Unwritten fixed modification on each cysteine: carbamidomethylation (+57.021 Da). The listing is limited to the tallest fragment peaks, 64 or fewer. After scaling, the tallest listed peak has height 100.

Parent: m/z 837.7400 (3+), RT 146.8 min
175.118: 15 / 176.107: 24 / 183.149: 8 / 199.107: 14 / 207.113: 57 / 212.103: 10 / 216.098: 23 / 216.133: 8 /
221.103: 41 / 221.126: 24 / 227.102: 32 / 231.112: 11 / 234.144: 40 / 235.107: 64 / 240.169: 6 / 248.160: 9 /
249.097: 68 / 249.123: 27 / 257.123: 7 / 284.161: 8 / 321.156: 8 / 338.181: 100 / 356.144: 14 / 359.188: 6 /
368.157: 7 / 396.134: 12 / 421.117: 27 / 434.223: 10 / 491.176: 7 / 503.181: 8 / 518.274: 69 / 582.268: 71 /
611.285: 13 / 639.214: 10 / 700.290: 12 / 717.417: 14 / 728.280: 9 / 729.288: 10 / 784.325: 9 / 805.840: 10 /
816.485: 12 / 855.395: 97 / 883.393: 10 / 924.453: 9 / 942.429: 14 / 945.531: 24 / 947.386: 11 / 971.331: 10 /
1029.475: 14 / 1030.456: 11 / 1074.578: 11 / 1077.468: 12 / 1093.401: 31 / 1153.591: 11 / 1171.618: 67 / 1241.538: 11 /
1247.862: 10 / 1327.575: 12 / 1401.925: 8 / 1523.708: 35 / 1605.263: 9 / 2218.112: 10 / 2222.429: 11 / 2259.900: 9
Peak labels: y(1) +R 175.118, y(2) +Y 338.181, y(7) 855.395, y(8) +S 942.429, y(14) 1523.708, b(2) +FT 249.123, y(2)-17 321.156, b(2)-18 231.112, a(2) 221.126, PVS internal 284.161
Proposed sequence: FTSQQ(deam)GPIKPVSPNSSPFGTDYR
Est. probability: 40%
Other contenders: FTSQ(deam)QGPIKPVSPNSSPFGTDYR, 35%; FTSQQGPIKPVSPN(deam)SSPFGTDYR, 10%; FTSQQGPIKPVSPNSSPFGTDYR as its M+1 isotope, 5%
From protein: CTTNBP2 N-terminal-like protein (CTTNBP2NL, Q9P2B4)
Protein positions: 512-534
Species: Homo sapiens
Precursor neutral mass: 2510.198 Da

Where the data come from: Sample from Homo sapiens. Sample conditions: method: SILAC spike-in standard, Q Exactive LC-MS/MS. Proteins were digested with trypsin. Precursor fragmentation: HCD.